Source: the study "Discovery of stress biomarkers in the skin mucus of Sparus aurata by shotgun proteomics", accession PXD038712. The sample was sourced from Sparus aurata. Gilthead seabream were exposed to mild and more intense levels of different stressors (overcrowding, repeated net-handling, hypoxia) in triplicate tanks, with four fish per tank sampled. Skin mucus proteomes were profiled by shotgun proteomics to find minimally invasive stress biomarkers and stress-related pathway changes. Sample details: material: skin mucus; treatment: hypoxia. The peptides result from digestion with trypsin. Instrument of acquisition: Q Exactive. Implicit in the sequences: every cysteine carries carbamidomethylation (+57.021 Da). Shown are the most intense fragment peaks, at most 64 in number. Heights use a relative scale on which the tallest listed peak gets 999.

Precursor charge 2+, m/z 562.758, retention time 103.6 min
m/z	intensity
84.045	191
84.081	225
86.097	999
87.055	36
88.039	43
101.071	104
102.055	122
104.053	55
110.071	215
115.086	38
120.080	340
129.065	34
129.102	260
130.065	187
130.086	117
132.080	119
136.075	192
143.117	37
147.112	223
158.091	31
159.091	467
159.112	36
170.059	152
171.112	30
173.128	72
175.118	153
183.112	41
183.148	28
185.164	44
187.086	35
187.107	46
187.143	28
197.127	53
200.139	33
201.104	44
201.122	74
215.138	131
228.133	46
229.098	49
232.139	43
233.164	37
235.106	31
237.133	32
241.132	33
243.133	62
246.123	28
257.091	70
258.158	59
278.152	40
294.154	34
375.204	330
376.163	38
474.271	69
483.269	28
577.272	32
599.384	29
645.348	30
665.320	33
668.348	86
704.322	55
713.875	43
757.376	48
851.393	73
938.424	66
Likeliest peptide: WSFDDVPMK (prob. 99%)
Share of listed intensity explained: 36% | Cleavages seen: 7 of 8 | Species: Sparus aurata | Precursor neutral mass: 1123.501 Da
Identified fragments: 147.112 (y1), 278.152 (y2), 375.204 (y3), 474.271 (y4), 704.322 (y6), 851.393 (y7), 938.424 (y8), 129.102 (y1-H2O), 130.086 (y1-NH3), 246.123 (a2), 84.081 (immonium K-NH3), 88.039 (immonium D), 104.053 (immonium M), 120.080 (immonium F), 159.091 (immonium W)